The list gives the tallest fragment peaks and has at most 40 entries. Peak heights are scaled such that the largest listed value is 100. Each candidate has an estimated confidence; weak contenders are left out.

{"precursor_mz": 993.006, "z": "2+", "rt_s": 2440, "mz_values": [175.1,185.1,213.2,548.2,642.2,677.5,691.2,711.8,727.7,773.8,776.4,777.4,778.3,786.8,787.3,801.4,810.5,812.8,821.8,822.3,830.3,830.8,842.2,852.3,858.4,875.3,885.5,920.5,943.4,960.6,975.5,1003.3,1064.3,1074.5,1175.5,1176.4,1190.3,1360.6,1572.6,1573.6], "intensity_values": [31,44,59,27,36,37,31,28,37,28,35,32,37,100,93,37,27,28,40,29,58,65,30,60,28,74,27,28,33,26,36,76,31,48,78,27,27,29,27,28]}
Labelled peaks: 175.1 = y1 +R; 548.2 = y5; 677.5 = y6 +E; 776.4 = y7 +V; 875.3 = y8 +V; 1003.3 = y9 +Q; 1074.5 = y10 +A; 1175.5 = y11 +T; 1360.6 = y13 +NA; 1572.6 = y15 +PD; 786.8 = y15++; 830.8 = y16++ +S; 943.4 = y18++ +LI; 213.2 = b2 +VL; 810.5 = b8; 858.4 = y8-NH3; 185.1 = a2; 1176.4 = y11 M+1; 1573.6 = y15 M+1
Ranking:
* VLISPDNATAQVVENDGSR | 99%
Mods: none
Explained intensity: 53%
Backbone bonds with an ion: 13 of 18
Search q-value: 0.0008
Observed mass: 1983.997 Da

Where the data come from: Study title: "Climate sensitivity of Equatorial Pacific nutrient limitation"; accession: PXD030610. Sample details: organism: marine plankton community; material: filtered near-surface seawater particles. Proteolytic enzyme: trypsin. Acquisition was done on Orbitrap Fusion. Fragment masses are of low resolution, good to about 0.5 m/z.